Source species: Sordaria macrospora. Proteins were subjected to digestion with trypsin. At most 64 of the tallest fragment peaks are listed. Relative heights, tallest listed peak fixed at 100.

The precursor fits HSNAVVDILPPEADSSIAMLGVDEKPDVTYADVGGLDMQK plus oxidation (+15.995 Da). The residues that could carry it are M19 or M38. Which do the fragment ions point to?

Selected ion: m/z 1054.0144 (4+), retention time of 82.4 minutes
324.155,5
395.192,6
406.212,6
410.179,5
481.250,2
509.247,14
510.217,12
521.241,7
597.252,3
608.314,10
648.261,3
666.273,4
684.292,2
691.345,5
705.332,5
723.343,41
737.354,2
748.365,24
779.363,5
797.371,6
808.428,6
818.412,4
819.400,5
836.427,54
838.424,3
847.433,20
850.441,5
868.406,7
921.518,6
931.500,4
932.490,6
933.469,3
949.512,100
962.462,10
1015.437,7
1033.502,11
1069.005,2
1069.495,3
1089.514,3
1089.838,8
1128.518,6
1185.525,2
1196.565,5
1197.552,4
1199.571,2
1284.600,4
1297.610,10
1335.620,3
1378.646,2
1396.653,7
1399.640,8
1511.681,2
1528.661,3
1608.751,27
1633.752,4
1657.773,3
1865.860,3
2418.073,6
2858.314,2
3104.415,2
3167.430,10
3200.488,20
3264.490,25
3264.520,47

The residue carrying it is M19: HSNAVVDILPPEADSSIAM[Oxidation]LGVDEKPDVTYADVGGLDMQK. What is seen for y7 at 748.365, y8 at 847.433 and y15 at 1608.751 fits M19 and does not fit M38.

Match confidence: 99%
Assignments: y3 +MQK 406.212, y4 +D 521.241, y6 +GL 691.345, y7 +G 748.365, y8 +V 847.433, y9 +D 962.462, y10 +A 1033.502, y11 +Y 1196.565, y12 +T 1297.610, y15 +PDV 1608.751, y20(2+) 1069.005, y31 3264.520, b4 410.179, b5 +V 509.247, b6 +V 608.314, b7 +D 723.343, b8 +I 836.427, b9 +L 949.512, b7-H2O 705.332, b8-H2O 818.412, b8-NH3 819.400, b9-H2O 931.500, b9-NH3 932.490, a5 481.250, a8 808.428, a9 921.518, internal PPE 324.155, internal PPEA 395.192, internal PPEAD 510.217, internal PPEADS 597.252